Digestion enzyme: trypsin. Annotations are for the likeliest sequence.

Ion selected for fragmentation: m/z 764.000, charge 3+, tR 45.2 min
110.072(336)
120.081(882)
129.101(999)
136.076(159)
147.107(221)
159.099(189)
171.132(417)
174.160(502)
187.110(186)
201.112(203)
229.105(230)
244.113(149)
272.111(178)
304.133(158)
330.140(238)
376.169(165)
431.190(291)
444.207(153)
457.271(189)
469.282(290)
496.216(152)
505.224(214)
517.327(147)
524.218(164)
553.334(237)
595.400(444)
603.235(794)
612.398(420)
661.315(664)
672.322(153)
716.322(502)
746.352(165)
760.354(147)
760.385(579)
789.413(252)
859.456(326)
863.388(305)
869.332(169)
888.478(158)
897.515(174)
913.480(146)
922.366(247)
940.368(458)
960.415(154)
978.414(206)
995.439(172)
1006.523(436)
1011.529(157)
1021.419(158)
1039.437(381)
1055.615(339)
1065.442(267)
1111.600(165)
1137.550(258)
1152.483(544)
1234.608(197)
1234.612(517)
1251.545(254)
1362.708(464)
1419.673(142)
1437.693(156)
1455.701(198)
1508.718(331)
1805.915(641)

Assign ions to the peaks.
330.140 -> y3 +HSS | 431.190 -> y4 +T | 603.235 -> y6 +GD | 716.322 -> y7 +L | 863.388 -> y8 +F | 978.414 -> y9 +D | 1065.442 -> y10 +S | 1152.483 -> y11 +S | 1251.545 -> y12 +V | 304.133 -> b3 +GVM[+15.9949] | 524.218 -> b5 +GY | 869.332 -> b8 +TED | 940.368 -> b9 +A | 1039.437 -> b10 +V | 960.415 -> y9-H2O | 922.366 -> b9-H2O | 1021.419 -> b10-H2O | 129.101 -> a2 | 110.072 -> imm H | 120.081 -> imm F | 136.076 -> imm Y

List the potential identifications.
  GVM[+15.9949]GYTEDAVVSSDFLGDTHSS: 99%

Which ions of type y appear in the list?
y3, y4, y6, y7, y8, y9, y10, y11 and y12.

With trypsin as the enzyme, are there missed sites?
Missed sites: 0.

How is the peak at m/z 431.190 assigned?
The peak at m/z 431.190 belongs to y4, i.e. the last 4 residues (THSS), charge 1+.

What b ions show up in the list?
b3, b5, b8, b9 and b10.